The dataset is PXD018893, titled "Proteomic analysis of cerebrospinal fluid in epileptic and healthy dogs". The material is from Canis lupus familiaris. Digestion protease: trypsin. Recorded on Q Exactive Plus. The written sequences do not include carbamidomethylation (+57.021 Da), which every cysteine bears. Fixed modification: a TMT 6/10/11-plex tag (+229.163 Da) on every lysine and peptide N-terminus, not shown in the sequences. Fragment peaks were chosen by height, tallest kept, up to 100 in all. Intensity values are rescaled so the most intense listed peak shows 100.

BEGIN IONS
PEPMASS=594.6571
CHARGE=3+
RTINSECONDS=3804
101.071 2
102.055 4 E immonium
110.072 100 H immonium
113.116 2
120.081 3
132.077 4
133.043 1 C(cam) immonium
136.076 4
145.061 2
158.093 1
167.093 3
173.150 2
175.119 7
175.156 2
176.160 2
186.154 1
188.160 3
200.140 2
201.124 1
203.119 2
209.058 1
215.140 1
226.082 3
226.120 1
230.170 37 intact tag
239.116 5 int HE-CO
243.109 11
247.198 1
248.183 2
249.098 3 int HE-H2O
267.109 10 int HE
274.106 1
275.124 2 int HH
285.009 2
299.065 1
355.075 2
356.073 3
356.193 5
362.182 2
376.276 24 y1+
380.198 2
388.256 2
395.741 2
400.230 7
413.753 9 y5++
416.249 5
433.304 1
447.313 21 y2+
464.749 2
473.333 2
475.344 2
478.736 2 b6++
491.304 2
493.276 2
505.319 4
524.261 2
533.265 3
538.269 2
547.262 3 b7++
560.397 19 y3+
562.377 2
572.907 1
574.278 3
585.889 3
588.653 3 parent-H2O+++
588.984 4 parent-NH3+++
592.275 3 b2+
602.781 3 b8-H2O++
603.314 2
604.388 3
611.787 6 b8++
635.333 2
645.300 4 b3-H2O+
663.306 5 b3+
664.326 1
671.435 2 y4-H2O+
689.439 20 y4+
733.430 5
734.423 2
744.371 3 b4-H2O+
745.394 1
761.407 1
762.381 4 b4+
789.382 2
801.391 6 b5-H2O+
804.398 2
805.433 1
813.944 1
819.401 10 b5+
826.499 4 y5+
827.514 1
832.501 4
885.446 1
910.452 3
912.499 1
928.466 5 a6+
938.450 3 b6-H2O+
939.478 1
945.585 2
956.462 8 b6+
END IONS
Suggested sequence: W[+15.9949]CAVGHHEIAK (favoured)
Precursor neutral mass: 1780.949 Da